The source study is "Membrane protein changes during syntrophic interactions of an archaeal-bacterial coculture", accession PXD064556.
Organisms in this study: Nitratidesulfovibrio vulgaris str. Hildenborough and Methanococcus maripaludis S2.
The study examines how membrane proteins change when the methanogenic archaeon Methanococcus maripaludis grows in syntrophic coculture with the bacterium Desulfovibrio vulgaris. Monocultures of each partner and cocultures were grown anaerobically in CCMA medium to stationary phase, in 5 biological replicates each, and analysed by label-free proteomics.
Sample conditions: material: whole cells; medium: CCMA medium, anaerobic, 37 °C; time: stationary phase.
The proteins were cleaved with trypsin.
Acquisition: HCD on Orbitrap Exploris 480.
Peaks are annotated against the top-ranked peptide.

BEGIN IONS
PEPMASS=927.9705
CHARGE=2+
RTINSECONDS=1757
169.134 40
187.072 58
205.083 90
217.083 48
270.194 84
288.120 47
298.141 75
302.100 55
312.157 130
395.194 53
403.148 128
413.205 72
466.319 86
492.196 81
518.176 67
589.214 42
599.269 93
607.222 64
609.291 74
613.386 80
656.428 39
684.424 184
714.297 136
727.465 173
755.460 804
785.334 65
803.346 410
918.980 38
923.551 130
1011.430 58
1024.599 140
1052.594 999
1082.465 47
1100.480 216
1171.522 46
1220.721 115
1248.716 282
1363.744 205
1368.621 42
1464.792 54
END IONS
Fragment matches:
m/z 187.072: y2-H2O
m/z 205.083: y2
m/z 217.083: internal-DT
m/z 270.194: b2
m/z 288.120: internal-TGE
m/z 298.141: internal-PAE
m/z 302.100: internal-GED
m/z 312.157: internal-PVD
m/z 395.194: internal-PAEP
m/z 403.148: internal-DTGE
m/z 413.205: internal-PVDT
m/z 466.319: b4
m/z 492.196: y5
m/z 589.214: y6-H2O
m/z 599.269: internal-PVDTGE
m/z 607.222: y6
m/z 609.291: internal-PAEPVD
m/z 613.386: b5
m/z 656.428: a6
m/z 684.424: b6
m/z 727.465: a7
m/z 755.460: b7
m/z 785.334: y8-H2O
m/z 803.346: y8
m/z 923.551: b9
m/z 1024.599: a10
m/z 1052.594: b10
m/z 1082.465: y11-H2O
m/z 1100.480: y11
m/z 1171.522: y12
m/z 1220.721: a12
m/z 1248.716: b12
m/z 1363.744: b13
m/z 1464.792: b14
Candidates, best first:
1) RIPVFAAPAEPVDTGEDA, probability 99%
Modified residues: none
Calculated monoisotopic mass: 1853.9159 Da
Precursor error: +5.7 ppm
Bonds covered: 11 of 17
Source protein: GAF domain protein (DVU_1682, Q72BF4)
Residues: 327-344
Taxon: Nitratidesulfovibrio vulgaris
Neutral mass: 1853.926 Da